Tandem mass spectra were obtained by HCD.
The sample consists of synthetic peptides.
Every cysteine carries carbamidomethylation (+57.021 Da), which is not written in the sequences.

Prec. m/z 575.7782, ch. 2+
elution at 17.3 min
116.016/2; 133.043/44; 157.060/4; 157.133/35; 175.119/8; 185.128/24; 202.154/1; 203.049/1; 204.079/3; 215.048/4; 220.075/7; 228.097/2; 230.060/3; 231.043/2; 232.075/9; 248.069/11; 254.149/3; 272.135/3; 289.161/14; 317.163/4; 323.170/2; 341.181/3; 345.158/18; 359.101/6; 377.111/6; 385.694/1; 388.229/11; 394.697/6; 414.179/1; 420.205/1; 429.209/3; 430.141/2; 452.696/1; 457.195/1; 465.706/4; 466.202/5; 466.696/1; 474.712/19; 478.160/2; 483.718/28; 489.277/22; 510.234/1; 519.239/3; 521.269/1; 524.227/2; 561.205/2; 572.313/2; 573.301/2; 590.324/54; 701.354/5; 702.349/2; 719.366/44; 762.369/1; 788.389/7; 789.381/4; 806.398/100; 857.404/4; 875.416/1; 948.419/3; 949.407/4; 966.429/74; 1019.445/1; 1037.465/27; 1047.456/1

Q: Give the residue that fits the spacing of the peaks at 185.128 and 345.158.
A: Observed 160.030, residue mass 160.031, matched to cysteine (C) with carbamidomethylation.

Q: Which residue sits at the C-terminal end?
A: Arginine, R.

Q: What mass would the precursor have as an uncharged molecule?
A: M = (m/z − 1.00728) × 2 = 1149.542 Da.

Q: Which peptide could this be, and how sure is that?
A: {"LACSETTVNR": "very high"}

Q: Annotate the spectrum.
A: {"imm. C(cam)": 133.043, "a2": 157.133, "y1": 175.119, "b2": 185.128, "int(AC-CO)": 204.079, "int(CS-CO)": 220.075, "int(CS-H2O)": 230.060, "int(AC)": 232.075, "int(CS)": 248.069, "y2-NH3": 272.135, "y2": 289.161, "a3": 317.163, "b3": 345.158, "int(CSE-H2O)": 359.101, "int(CSE)": 377.111, "y3": 388.229, "y7-H2O 2+": 394.697, "b4-H2O": 414.179, "y8-H2O 2+": 474.712, "int(CSET)": 478.160, "y8 2+": 483.718, "y4": 489.277, "y9-H2O 2+": 510.234, "y9 2+": 519.239, "y5-H2O": 572.313, "y5-NH3": 573.301, "y5": 590.324, "y6-H2O": 701.354, "y6": 719.366, "y7-H2O": 788.389, "y7": 806.398, "y8-H2O": 948.419, "y8-NH3": 949.407, "y8": 966.429, "y9": 1037.465}

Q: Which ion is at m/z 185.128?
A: The peak at m/z 185.128 is the ion b2, which here means the first 2 residues (LA), charge 1+.

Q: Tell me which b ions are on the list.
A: b2 and b3.

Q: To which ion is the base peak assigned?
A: m/z: 806.398 | Ion: y7 | Description: the last 7 residues (SETTVNR), charge 1+